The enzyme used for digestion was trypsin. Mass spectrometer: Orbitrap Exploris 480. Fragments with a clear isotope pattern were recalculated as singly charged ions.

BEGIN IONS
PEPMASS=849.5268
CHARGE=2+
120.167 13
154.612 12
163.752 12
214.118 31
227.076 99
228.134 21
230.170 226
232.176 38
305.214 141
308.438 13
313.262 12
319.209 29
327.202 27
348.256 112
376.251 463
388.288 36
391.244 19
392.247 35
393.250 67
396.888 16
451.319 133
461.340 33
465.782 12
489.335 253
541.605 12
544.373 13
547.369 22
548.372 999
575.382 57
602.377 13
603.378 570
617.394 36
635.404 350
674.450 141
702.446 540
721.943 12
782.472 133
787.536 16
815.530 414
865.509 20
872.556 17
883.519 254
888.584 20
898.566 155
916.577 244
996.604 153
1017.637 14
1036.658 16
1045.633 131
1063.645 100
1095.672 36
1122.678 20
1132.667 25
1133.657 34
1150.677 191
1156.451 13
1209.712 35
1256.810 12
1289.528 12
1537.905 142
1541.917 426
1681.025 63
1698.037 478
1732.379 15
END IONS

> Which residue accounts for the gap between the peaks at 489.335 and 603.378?
Between the peaks lies a gap of 114.043, matching asparagine (N), for which the residue mass is 114.043.

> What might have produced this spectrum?
[+304.2071]-ALNVLTFSPK[+304.2071], very strong

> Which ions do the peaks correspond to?
- 214.118: int NV
- 228.134: int LN
- 305.214: cleaved tag
- 327.202: int LNV
- 348.256: a1
- 376.251: b1
- 451.319: y1
- 461.340: a2
- 489.335: b2
- 548.372: y2
- 575.382: a3
- 603.378: b3
- 617.394: y3-H2O
- 635.404: y3
- 674.450: a4
- 702.446: b4
- 782.472: y4
- 787.536: a5
- 815.530: b5
- 865.509: y5-H2O
- 883.519: y5
- 888.584: a6
- 898.566: b6-H2O
- 916.577: b6
- 996.604: y6
- 1045.633: b7-H2O
- 1063.645: b7
- 1095.672: y7
- 1122.678: a8
- 1132.667: b8-H2O
- 1133.657: b8-NH3
- 1150.677: b8
- 1209.712: y8
- 1698.037: parent

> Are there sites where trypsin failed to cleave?
Zero missed sites.

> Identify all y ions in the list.
y1, y2, y3, y4, y5, y6, y7 and y8.

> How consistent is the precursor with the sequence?
Error in ppm: +1.0 (calculated m/z 849.5259).

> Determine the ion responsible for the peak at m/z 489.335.
Peak at m/z 489.335, assigned b2: the first 2 residues (AL), charge 1+.